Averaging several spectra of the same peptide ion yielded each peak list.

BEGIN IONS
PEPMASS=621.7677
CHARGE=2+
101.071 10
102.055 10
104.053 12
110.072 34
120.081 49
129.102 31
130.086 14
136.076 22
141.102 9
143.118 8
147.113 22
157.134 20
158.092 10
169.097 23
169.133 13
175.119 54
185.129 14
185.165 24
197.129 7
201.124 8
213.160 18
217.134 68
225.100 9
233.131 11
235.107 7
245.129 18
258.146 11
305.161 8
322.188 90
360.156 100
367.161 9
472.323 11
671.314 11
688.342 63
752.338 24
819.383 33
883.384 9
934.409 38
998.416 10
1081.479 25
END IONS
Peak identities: immonium M 104.05, immonium F 120.08, y1-NH3 158.09, y1 175.12, a2 217.13, b2 245.13, y2-NH3 305.16, y2 322.19, b3 360.16, y6-CH4SO 688.34, y6 752.34, y7-CH4SO 819.38, y7 883.38, y8-CH4SO 934.41, y8 998.42, y9-CH4SO 1081.48
Proposed peptide: PFDMPM(+15.99)ADFR
Estimated confidence: 0.95
Other contenders: -
Share of listed intensity explained: 63%
Protein: 7alpha-hydroxysteroid dehydrogenase (hdhA, P0AET8)
Species: Escherichia coli
Order taken from the database: P1-F2, P5-D8

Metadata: The sample under study is from Escherichia coli. Method used for fragmentation: HCD.